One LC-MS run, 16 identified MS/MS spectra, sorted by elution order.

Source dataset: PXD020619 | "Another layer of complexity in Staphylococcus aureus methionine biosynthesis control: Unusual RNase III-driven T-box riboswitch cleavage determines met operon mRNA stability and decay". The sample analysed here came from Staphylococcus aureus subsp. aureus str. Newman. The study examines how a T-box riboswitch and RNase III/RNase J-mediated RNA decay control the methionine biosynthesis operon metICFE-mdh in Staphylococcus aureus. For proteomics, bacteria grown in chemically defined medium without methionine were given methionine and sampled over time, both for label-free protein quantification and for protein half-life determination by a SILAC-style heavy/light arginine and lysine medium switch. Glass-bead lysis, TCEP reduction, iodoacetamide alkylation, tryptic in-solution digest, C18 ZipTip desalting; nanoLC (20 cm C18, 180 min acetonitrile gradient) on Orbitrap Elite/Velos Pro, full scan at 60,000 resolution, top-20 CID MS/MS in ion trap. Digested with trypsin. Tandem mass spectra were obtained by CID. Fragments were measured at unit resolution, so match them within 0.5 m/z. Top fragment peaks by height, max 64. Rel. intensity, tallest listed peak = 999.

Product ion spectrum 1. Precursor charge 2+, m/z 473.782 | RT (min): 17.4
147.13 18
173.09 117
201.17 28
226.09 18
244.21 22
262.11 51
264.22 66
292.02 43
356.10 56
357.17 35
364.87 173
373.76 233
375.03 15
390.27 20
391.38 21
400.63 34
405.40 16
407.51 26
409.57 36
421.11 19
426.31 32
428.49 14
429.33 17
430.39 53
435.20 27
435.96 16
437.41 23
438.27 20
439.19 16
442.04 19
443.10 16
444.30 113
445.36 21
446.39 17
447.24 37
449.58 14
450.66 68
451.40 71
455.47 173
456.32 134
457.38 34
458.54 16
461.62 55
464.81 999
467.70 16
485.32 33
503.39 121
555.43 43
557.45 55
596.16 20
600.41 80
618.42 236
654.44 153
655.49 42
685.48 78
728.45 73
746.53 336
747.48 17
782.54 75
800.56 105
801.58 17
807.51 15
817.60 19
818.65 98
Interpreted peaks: y1 +K = 147.13, y2 +D = 262.11, y3 +K = 390.27, y4 +L = 503.39, y5 +D = 618.42, y6 +K = 746.53, y6++ = 373.76, y7++ +I = 430.39, b2 +SI = 201.17, b4 +KD = 444.30, b5 +L = 557.45, b6 +K = 685.48, b7 +D = 800.56, y2-H2O = 244.21, y4-H2O = 485.32, y5-H2O = 600.41, y6-H2O = 728.45, y6-H2O++ = 364.87, b4-H2O = 426.31, b7-H2O = 782.54, a2 = 173.09, parent-H2O++ = 464.81, b4 iso1 = 445.36, y6 iso1 = 747.48, b7 iso1 = 801.58
Match: SIKDLKDK (almost certain, 99%)
Monoisotopic mass: 945.5495 Da
Precursor neutral mass: 945.549 Da

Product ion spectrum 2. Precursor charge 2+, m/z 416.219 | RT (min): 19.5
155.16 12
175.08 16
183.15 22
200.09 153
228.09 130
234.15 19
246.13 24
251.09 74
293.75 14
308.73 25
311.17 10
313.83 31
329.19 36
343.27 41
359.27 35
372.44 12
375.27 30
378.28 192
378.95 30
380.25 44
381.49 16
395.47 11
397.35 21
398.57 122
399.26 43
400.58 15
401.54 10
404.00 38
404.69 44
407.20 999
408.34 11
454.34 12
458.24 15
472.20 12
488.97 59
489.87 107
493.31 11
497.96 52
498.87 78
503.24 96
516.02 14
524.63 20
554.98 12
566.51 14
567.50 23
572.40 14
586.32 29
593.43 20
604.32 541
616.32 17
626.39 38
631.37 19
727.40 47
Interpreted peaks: y2 +AR = 246.13, y3 +E = 375.27, y4 +Q = 503.24, y5 +T = 604.32, y6++ +L = 359.27, b2 +NL = 228.09, b3 +T = 329.19, a2 = 200.09, parent-H2O++ = 407.20
Match: NLTQEAR (almost certain, 99%)
Monoisotopic mass: 830.4246 Da
Precursor neutral mass: 830.423 Da

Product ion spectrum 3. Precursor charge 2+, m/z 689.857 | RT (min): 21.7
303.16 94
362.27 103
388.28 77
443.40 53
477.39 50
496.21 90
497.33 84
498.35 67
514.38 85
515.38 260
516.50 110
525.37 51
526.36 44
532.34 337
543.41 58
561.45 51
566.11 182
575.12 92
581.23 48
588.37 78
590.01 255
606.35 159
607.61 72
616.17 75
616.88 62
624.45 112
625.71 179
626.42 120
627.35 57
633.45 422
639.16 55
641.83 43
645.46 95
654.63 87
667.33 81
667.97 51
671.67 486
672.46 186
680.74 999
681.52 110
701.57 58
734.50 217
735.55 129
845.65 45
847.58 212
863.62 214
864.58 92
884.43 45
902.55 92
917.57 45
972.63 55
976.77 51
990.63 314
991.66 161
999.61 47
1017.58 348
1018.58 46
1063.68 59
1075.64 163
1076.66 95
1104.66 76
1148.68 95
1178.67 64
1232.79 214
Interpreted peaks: y3 +SKK = 362.27, y4 +D = 477.39, y5 +E = 606.35, y6 +K = 734.50, y7 +I = 847.58, y9 +SE = 1063.68, y10 +D = 1178.67, y10++ = 590.01, y11++ +S = 633.45, b5 = 532.34, b6 +I = 645.46, b8 +KE = 902.55, b9 +D = 1017.58, b10 +S = 1104.66, b11 +K = 1232.79, b11++ = 616.88, y5-H2O = 588.37, y11-H2O++ = 624.45, b5-H2O = 514.38, b8-H2O = 884.43, b9-H2O = 999.61, parent-H2O++ = 680.74, y6 iso1 = 735.55, b9 iso1 = 1018.58
Match: ISDSEIKEDSKK (almost certain, 99%)
Monoisotopic mass: 1377.6987 Da
Precursor neutral mass: 1377.699 Da

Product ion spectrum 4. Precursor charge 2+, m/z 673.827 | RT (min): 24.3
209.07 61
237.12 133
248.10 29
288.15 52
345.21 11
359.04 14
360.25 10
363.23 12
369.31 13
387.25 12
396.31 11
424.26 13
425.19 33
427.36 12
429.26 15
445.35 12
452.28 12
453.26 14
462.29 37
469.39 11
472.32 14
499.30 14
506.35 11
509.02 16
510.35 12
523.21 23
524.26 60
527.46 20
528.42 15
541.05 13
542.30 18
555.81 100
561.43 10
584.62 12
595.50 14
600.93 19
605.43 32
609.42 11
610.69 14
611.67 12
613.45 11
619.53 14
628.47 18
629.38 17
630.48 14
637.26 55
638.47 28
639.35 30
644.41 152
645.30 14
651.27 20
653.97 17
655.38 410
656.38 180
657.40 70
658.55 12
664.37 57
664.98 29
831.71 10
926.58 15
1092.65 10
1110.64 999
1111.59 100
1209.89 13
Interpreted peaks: y10 = 1110.64, y10++ = 555.81, y11++ +V = 605.43, b2 +HV = 237.12, b6 = 655.38, b6-H2O = 637.26, a2 = 209.07, parent-H2O++ = 664.98, b6 iso1 = 656.38, y10 iso1 = 1111.59
Match: HVPSSFNSQSTR (highly likely, 90%)
Monoisotopic mass: 1345.6375 Da
Precursor neutral mass: 1345.639 Da

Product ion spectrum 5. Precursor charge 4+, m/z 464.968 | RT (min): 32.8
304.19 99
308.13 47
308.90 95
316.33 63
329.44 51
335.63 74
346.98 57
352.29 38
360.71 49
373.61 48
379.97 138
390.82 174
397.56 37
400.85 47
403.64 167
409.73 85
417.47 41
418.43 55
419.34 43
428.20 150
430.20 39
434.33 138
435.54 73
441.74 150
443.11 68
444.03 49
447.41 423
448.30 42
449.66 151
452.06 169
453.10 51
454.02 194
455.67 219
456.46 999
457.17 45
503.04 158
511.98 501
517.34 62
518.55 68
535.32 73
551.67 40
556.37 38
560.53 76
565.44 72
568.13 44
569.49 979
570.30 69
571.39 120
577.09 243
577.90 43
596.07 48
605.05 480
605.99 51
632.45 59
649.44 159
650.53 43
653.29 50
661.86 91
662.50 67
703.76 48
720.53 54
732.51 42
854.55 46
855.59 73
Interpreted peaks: y2 +ER = 304.19, y4 +HD = 556.37, y6++ +SH = 390.82, y7++ +L = 447.41, y8++ +E = 511.98, y9++ +D = 569.49, y9+++ = 379.97, y10++ +A = 605.05, y10+++ = 403.64, y11++ +N = 661.86, y11+++ = 441.74, y15+++ = 577.09, b4 = 434.33, b5 +T = 535.32, b6 +N = 649.44, b7 +A = 720.53, y8-H2O++ = 503.04, b6 iso1 = 650.53
Match: KTGFTNADELSHHDER (almost certain, 99%)
Monoisotopic mass: 1855.8449 Da
Precursor neutral mass: 1855.843 Da

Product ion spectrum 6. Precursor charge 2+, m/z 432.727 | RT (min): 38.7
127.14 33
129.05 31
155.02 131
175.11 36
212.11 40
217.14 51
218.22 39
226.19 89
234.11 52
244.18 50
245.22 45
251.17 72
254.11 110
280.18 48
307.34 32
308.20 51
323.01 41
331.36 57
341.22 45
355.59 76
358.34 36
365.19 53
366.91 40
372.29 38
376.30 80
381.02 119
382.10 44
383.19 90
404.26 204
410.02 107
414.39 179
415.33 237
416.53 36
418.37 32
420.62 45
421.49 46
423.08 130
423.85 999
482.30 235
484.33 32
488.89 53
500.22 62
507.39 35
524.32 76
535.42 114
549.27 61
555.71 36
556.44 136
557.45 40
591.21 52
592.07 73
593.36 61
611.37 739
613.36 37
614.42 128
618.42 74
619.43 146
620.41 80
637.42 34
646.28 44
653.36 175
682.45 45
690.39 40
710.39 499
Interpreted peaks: y2 +SK = 234.11, y4 +TF = 482.30, y5 +E = 611.37, y6 +V = 710.39, y7++ +P = 404.26, b2 +GP = 155.02, b3 +V = 254.11, b4 +E = 383.19, b5 +T = 484.33, y1-H2O = 129.05, y2-NH3 = 217.14, y5-H2O = 593.36, b4-H2O = 365.19, b6-H2O = 613.36, a2 = 127.14, a3 = 226.19, a7 = 690.39, parent-H2O++ = 423.85
Match: GPVETFSK (almost certain, 99%)
Monoisotopic mass: 863.4389 Da
Precursor neutral mass: 863.439 Da

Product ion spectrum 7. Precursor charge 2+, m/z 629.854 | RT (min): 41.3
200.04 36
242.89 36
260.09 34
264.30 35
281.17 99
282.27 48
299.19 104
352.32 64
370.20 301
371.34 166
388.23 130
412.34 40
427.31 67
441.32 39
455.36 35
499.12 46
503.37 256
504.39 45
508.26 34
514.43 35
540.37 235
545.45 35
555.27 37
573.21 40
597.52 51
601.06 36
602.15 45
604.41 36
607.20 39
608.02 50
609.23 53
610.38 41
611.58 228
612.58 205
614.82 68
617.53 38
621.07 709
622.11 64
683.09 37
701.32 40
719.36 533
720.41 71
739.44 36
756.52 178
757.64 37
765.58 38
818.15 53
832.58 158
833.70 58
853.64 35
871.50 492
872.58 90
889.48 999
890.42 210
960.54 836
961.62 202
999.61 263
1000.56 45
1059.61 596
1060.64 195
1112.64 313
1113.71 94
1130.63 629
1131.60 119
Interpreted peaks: y2 +LK = 260.09, y3 +Q = 388.23, y4 +D = 503.37, y6 +SE = 719.36, y7 +L = 832.58, y8 +G = 889.48, y9 +A = 960.54, y10 +V = 1059.61, y11 +A = 1130.63, b2 +KA = 200.04, b3 +V = 299.19, b4 +A = 370.20, b5 +G = 427.31, b6 +L = 540.37, b8 +SE = 756.52, b9 +D = 871.50, b10 +Q = 999.61, b11 +L = 1112.64, y6-H2O = 701.32, b3-H2O = 281.17, b4-H2O = 352.32, b8-NH3 = 739.44, parent-H2O++ = 621.07, y4 iso1 = 504.39, y6 iso1 = 720.41, b8 iso1 = 757.64, y7 iso1 = 833.70, b9 iso1 = 872.58, y8 iso1 = 890.42, y9 iso1 = 961.62, b10 iso1 = 1000.56, y10 iso1 = 1060.64, b11 iso1 = 1113.71, y11 iso1 = 1131.60
Match: KAVAGLSEDQLK (almost certain, 99%)
Monoisotopic mass: 1257.6929 Da
Precursor neutral mass: 1257.693 Da

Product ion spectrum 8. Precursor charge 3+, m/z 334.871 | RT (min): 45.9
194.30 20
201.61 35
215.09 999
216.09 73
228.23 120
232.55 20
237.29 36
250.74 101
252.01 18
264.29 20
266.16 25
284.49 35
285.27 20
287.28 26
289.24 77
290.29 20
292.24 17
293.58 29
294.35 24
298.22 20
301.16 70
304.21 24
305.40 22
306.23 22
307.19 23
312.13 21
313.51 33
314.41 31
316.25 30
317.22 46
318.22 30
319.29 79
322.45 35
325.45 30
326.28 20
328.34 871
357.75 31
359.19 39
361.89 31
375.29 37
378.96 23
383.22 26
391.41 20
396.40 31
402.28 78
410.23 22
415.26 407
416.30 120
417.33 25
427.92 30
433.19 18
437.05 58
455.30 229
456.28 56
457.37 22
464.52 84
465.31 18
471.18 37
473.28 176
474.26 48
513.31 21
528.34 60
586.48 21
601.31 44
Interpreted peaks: y3 +AAK = 289.24, y4 +L = 402.28, b2 +KV = 228.23, b3 +F = 375.29, b5 +PE = 601.31, b4-NH3 = 455.30, b4-NH3 iso1 = 456.28
Match: KVFPELAAK (highly likely, 90%)
Monoisotopic mass: 1001.5910 Da
Precursor neutral mass: 1001.591 Da

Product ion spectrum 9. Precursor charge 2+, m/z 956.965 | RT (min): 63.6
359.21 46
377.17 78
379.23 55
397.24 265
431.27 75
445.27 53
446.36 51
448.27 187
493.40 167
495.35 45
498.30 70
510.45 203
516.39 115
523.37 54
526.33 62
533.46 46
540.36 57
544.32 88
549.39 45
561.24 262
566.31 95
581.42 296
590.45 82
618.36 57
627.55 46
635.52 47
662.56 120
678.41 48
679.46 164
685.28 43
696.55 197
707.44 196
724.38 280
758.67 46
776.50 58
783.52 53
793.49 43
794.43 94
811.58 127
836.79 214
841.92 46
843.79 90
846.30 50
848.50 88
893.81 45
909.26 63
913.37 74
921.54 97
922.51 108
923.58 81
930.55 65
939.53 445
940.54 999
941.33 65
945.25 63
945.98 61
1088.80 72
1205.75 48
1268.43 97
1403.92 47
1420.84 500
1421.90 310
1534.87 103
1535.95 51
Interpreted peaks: y4 = 445.27, y12++ = 662.56, y13 +P = 1420.84, y14 +N = 1534.87, y15++ +H = 836.79, y17++ +GL = 921.54, b4 = 379.23, b5 +N = 493.40, b6 +P = 590.45, b16++ = 848.50, b9-NH3 = 930.55, y13 iso1 = 1421.90, y14 iso1 = 1535.95
Match: AGLHNPPMEDAAYTNIAK (highly likely, 90%)
Monoisotopic mass: 1911.9149 Da
Precursor neutral mass: 1911.915 Da

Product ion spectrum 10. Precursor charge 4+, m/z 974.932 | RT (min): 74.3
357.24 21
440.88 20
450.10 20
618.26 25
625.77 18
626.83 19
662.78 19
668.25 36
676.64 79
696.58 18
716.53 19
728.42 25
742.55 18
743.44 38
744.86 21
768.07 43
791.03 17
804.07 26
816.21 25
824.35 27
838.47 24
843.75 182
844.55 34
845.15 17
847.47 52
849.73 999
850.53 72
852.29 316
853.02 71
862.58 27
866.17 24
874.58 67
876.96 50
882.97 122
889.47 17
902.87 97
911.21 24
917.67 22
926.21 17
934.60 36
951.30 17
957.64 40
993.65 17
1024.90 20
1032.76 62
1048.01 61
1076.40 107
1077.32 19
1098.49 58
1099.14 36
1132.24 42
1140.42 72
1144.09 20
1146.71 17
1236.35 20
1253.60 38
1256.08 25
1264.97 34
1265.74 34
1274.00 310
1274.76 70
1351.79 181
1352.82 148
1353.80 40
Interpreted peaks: y15++ = 852.29, y16++ +T = 902.87, y19++ +SEM = 1076.40, y23++ = 1274.00, y23+++ = 849.73, b11 = 1351.79, b16++ = 917.67, y23-H2O+++ or y23-NH3+++ = 843.75, b11 iso1 = 1352.82
Match: TTDYEKQEQEVPGLQSEMTPAPDC(+57.02)GETSYQGHQR (highly likely, 90%)
Monoisotopic mass: 3895.6901 Da
Precursor neutral mass: 3895.699 Da

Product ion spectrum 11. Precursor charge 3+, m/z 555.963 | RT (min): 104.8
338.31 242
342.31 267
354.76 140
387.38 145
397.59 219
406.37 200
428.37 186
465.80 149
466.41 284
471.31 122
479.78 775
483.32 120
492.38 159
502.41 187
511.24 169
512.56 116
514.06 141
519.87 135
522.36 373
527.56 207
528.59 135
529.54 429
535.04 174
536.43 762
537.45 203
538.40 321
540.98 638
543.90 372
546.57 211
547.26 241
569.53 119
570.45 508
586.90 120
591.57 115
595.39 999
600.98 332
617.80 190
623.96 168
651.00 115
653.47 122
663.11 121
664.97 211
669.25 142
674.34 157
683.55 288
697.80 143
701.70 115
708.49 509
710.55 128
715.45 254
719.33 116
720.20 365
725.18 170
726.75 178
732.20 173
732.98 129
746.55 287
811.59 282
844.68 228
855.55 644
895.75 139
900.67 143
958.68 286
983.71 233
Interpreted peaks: y2 +YR = 338.31, y3 +Q = 466.41, y4 +E = 595.39, y5 +I = 708.49, y6 +F = 855.55, y6++ = 428.37, y7 +Q = 983.71, y7++ = 492.38, b5 = 570.45, b6 +L = 683.55, b6++ = 342.31, b7 +Q = 811.59, b7++ = 406.37, b8 +F = 958.68, b8++ = 479.78, b9++ +I = 536.43, b10++ +E = 600.98, b11++ +Q = 664.97, b12++ or y12-H2O++ = 746.55
Match: RDGQILQFIEQYR (almost certain, 99%)
Monoisotopic mass: 1664.8635 Da
Precursor neutral mass: 1664.867 Da

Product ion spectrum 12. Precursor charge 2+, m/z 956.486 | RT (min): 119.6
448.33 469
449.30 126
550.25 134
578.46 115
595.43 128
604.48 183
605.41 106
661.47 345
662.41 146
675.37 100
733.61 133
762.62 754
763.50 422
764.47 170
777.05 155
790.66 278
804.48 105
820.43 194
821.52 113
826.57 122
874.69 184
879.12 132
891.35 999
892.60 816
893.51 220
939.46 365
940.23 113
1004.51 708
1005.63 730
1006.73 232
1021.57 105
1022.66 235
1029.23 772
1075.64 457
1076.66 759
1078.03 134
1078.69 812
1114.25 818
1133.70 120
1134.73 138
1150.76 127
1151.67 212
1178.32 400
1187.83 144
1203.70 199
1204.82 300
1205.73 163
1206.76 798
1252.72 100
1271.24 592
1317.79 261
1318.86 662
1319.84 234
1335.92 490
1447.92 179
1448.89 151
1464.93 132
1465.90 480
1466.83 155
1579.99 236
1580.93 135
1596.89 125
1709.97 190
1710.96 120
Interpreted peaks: y6 = 604.48, y7 +G = 661.47, y8 +T = 762.62, y10 +LE = 1004.51, y11 +A = 1075.64, y12 +Q = 1203.70, y13 +N = 1317.79, y14 +F = 1464.93, b5 = 595.43, b9 = 1021.57, b10 +E = 1150.76, b5-NH3 = 578.46, b7-NH3 = 820.43, b10-NH3 = 1133.70, y4 or b4 = 448.33, y7 iso1 = 662.41, y8 iso1 = 763.50, b7-NH3 iso1 = 821.52
Match: YGINFNQALETGGVMLGK (almost certain, 99%)
Monoisotopic mass: 1910.9560 Da
Precursor neutral mass: 1910.957 Da

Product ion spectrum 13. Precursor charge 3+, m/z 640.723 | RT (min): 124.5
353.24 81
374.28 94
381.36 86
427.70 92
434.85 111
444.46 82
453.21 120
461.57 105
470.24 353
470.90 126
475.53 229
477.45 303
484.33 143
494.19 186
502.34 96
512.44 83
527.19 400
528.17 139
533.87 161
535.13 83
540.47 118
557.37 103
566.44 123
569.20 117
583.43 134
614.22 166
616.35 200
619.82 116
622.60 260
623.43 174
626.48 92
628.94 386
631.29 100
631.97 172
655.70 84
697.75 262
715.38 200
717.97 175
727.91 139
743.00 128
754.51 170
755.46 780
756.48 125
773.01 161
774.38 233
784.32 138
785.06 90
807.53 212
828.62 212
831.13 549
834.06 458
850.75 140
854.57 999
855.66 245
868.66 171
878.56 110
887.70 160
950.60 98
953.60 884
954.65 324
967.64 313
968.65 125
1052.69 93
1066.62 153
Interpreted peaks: y4 = 444.46, y7 +DPV = 755.46, y8 +V = 854.57, y9 +V = 953.60, y9++ = 477.45, y10 +V = 1052.69, y10++ = 527.19, y14++ = 697.75, b9++ = 434.85, b10 +V = 967.64, b10++ = 484.33, b11 +V = 1066.62, b11++ = 533.87, b12++ +V = 583.43, b17++ = 831.13, b18++ +L = 887.70, y7 iso1 = 756.48, y8 iso1 = 855.66, y9 iso1 = 954.65, b10 iso1 = 968.65
Match: DKLAVIGNGVVVDPVALLK (almost certain, 99%)
Monoisotopic mass: 1919.1455 Da
Precursor neutral mass: 1919.147 Da

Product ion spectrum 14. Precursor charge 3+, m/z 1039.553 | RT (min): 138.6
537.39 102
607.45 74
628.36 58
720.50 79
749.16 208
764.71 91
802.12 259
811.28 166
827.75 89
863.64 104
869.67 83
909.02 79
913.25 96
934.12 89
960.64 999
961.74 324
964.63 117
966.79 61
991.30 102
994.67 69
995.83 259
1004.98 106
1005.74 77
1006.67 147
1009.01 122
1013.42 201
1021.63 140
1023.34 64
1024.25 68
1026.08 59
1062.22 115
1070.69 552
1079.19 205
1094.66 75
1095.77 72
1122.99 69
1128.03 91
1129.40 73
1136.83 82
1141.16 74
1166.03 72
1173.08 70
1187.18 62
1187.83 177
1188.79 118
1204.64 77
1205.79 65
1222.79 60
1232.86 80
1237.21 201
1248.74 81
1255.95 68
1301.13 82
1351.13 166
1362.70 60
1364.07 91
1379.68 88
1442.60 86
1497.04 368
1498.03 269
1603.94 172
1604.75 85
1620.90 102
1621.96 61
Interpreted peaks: y8 = 863.64, y9 +P = 960.64, y10++ +I = 537.39, y11 +N = 1187.83, y14 +PVI = 1497.04, y14++ = 749.16, y16++ +KI = 869.67, y18++ +EN = 991.30, y20++ +YI = 1129.40, y24++ = 1351.13, b11 = 1379.68, b13 +KI = 1620.90, b13++ = 811.28, b15++ +PV = 909.02, b18++ +INI = 1079.19, b19++ +P = 1128.03, b5-NH3 = 628.36, b11-NH3 = 1362.70, b13-H2O++ = 802.12, y9 iso1 = 961.74, y11 iso1 = 1188.79, y14 iso1 = 1498.03, b13 iso1 = 1621.96
Match: QC(+57.02)QDISQYIENKIPVINIPVGYVANLK (almost certain, 99%)
Monoisotopic mass: 3115.6376 Da
Precursor neutral mass: 3115.637 Da

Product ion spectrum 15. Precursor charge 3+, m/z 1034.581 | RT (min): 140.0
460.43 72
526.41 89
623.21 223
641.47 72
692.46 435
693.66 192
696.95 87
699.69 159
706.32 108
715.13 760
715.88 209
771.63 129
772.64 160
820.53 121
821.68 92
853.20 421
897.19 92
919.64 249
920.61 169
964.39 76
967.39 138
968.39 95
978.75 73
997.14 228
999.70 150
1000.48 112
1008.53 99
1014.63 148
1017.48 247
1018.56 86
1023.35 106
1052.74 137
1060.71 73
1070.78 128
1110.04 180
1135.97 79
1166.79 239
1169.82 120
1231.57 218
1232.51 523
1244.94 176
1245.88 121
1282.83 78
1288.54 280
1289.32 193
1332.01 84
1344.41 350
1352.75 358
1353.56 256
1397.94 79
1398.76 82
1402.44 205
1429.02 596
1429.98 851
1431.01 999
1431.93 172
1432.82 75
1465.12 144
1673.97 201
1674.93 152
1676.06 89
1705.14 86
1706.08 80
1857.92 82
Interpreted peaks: y6 = 692.46, y7 +K = 820.53, y8 +V = 919.64, y8++ = 460.43, y11 +PLD = 1244.94, y11++ = 623.21, y13 +PS = 1429.02, y13++ = 715.13, y14++ +L = 771.63, y15 +Y = 1705.14, y15++ = 853.20, y17++ +ID = 967.39, y20++ +DAV = 1110.04, y22++ +ML = 1231.57, y23++ +L = 1288.54, b9 = 999.70, b11 +AV = 1169.82, b12 +I = 1282.83, b13 +D = 1397.94, b13++ = 699.69, b15 +YL = 1673.97, b17 +PS = 1857.92, y6 iso1 = 693.66, y8 iso1 = 920.61, y11 iso1 = 1245.88, b13 iso1 = 1398.76, b15 iso1 = 1674.93, y15 iso1 = 1706.08
Match: NKGVQLMLDAVIDYLPSPLDVKPIIGHR (almost certain, 99%)
Monoisotopic mass: 3100.7107 Da
Precursor neutral mass: 3100.721 Da

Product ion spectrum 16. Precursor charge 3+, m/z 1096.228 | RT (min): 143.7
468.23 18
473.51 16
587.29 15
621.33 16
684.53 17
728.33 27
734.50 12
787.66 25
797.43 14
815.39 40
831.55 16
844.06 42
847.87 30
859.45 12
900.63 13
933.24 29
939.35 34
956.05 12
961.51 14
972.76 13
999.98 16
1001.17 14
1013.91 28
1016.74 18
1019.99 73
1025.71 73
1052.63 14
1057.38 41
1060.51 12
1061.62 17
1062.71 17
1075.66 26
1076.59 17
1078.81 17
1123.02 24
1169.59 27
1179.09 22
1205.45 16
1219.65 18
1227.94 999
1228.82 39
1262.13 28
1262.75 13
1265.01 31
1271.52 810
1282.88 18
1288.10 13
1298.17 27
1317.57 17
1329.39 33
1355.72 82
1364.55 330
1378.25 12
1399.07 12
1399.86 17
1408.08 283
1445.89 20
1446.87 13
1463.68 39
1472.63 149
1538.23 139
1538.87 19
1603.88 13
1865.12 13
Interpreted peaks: y14++ = 787.66, y15++ +L = 844.06, y19++ = 1057.38, y20++ +M = 1123.02, y21++ +L = 1179.09, y22++ +P = 1227.94, y23++ +S = 1271.52, y23+++ = 847.87, y24++ +W = 1364.55, y25++ +S = 1408.08, y26++ +E = 1472.63, y27++ +M = 1538.23, b22++ = 1265.01, y23-H2O++ = 1262.13, b6-H2O = 728.33, b7-H2O = 815.39
Match: IVMESWSPLMNAQILNDETIKDIAQELGK (almost certain, 99%)
Monoisotopic mass: 3285.6625 Da
Precursor neutral mass: 3285.662 Da